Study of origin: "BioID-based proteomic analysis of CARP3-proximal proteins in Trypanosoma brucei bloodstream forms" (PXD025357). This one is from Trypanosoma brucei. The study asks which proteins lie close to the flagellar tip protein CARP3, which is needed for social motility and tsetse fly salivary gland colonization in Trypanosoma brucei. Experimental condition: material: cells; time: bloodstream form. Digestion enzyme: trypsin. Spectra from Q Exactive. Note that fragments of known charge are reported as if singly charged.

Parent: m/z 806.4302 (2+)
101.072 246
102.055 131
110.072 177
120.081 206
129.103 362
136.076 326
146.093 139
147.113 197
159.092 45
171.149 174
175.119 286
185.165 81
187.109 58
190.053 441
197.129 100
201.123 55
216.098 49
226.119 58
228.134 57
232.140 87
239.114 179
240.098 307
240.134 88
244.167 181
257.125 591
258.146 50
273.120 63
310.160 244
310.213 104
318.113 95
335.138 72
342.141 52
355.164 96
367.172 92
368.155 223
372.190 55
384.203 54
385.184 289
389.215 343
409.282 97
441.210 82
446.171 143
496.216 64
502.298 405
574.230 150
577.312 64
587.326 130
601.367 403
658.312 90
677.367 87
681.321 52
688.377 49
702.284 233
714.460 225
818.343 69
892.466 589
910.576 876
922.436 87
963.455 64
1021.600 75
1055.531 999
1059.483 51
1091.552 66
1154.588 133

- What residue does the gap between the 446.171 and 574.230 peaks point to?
  With a residue mass of 128.059, glutamine (Q) matches the gap of 128.059.

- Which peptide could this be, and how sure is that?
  {"(+42.01)-M(+15.99)QQQQPVIVLNQK": 0.99}

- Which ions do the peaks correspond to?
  {"910.58": "y8", "190.05": "b1", "502.30": "y4", "601.37": "y5", "129.10": "y1-H2O", "389.22": "y3", "385.18": "int(QQQ)", "101.07": "imm. Q", "702.28": "b5", "147.11": "y1", "574.23": "b4", "446.17": "b3", "310.21": "int(PVI)", "409.28": "int(PVIV)", "318.11": "b2", "1021.60": "y9-NH3", "372.19": "y3-NH3", "258.15": "y2-NH3"}

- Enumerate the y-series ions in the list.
  y1, y3, y4, y5 and y8.

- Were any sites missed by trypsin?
  No, none.